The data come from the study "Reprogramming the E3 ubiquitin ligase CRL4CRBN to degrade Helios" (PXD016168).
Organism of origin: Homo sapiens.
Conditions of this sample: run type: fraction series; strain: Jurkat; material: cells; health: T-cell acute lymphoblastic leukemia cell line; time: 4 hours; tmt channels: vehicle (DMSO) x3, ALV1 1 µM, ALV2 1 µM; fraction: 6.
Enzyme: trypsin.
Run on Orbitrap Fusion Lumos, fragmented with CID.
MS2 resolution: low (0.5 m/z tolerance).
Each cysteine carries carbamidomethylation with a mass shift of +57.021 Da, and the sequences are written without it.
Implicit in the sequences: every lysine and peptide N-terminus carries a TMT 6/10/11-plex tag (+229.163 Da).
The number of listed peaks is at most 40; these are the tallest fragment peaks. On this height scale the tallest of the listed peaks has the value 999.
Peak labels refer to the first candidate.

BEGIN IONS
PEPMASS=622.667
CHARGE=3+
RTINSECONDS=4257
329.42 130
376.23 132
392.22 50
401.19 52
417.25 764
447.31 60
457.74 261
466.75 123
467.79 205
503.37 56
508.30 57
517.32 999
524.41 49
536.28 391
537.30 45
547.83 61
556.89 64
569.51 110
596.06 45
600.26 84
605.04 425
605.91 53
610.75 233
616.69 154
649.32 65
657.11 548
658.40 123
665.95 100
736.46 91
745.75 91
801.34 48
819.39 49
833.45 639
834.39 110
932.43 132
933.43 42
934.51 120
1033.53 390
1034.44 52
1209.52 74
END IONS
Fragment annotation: 376.23 y1, 401.19 b6-H2O++, 417.25 y5++, 457.74 b7-H2O++, 466.75 b7++, 467.79 y6++, 508.30 b8-H2O++, 517.32 b8++, 524.41 y7++, 536.28 y2, 537.30 y2 13C, 556.89 b9-H2O++, 600.26 b10-H2O++, 616.69 p-H2O+++, 649.32 y3, 657.11 b11-H2O++, 665.95 b11++, 736.46 y4, 745.75 b12++, 801.34 b6-H2O, 819.39 b6, 833.45 y5, 834.39 y5 13C, 932.43 b7, 933.43 b7 13C, 934.51 y6, 1033.53 b8, 1034.44 b8 13C
Likeliest peptide: SPACSSLTPSLCK
Confidence: 99%
Molecular formula: C73[13C]8H138N18[15N]2O25S2 | Calculated monoisotopic mass: 1864.9793 Da | Intensity explained: 80% | From protein: Sperm-associated antigen 5 (SPAG5, Q96R06) | Protein's organism: Homo sapiens | Measured neutral mass: 1864.979 Da | Order taken from the database: S1-S6